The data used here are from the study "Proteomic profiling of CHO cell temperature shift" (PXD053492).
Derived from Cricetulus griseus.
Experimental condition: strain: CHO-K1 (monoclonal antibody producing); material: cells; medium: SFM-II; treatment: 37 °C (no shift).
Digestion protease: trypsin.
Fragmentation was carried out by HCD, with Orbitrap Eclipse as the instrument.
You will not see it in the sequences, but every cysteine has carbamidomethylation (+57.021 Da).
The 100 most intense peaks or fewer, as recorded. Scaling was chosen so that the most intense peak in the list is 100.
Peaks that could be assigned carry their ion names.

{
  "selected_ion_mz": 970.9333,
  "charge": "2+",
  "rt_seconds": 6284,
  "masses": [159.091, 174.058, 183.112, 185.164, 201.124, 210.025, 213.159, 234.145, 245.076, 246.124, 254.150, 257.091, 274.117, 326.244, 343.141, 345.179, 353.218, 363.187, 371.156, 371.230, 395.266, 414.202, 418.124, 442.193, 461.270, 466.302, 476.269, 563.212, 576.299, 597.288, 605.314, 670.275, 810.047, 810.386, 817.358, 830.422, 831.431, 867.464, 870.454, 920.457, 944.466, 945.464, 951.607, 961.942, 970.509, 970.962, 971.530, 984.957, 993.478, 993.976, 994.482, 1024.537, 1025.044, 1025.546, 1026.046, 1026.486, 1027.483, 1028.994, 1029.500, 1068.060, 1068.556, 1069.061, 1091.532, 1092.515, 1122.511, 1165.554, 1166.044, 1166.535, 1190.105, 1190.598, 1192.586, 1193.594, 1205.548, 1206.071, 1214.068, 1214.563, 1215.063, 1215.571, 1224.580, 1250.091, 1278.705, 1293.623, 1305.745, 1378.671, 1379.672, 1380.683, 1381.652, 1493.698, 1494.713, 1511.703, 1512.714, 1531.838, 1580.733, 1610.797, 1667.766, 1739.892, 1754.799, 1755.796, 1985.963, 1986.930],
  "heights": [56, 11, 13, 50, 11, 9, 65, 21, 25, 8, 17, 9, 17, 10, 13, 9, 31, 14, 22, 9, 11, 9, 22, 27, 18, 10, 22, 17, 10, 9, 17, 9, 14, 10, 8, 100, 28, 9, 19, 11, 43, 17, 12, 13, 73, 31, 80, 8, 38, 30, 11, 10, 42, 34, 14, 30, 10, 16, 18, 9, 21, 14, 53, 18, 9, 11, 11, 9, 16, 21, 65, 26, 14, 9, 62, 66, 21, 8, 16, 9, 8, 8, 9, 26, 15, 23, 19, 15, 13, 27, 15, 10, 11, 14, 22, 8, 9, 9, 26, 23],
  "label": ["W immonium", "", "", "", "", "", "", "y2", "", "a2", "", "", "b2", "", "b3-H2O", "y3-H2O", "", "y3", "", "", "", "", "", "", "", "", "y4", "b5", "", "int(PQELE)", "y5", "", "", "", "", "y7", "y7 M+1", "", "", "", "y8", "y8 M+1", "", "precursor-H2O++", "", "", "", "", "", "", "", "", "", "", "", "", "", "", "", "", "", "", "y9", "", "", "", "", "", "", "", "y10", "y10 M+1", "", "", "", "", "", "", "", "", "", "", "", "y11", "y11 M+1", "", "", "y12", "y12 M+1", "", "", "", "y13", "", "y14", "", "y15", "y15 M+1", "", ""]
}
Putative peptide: WSSSDWTFNPQELESK
Estimated confidence: 99%
Elemental formula: C87H121N21O30; Precursor mass error: -3.5 ppm; Matched intensity: 31%; Backbone bonds with an ion: 13 of 15; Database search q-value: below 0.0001; Precursor neutral mass: 1939.852 Da
Probable second peptide in the scan: VIISAPSADAPMFVMGVNQDKYDNSLK (3+), giving 213.159 [b2] | 326.244 [b3] | 461.270 [y4] | 576.299 [y5] | 1224.580 [y10] | 1380.683 [y12]